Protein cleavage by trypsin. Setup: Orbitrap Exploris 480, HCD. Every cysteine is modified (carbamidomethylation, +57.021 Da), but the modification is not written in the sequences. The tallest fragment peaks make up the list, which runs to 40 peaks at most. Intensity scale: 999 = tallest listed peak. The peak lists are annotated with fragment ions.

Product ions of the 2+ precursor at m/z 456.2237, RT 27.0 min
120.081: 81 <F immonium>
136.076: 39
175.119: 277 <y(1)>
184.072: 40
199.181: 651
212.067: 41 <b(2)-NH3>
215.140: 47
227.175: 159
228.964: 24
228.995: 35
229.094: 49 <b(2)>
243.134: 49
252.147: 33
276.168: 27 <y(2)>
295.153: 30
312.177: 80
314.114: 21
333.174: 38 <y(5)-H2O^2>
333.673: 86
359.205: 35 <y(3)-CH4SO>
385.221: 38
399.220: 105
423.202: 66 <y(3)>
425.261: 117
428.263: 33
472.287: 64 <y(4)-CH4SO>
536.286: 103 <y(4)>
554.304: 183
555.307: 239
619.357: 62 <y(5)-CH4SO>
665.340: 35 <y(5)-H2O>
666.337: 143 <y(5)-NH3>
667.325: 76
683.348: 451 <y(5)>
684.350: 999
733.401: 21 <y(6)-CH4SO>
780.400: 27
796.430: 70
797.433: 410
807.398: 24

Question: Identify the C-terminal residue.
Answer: R, arginine.

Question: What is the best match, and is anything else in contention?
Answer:
1) NNFLM(+15.99)TR (confidence 0.99)

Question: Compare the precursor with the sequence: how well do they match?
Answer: The theoretical m/z is 456.2238, which gives an error of -0.3 ppm.

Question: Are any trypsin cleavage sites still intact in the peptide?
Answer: No site was missed.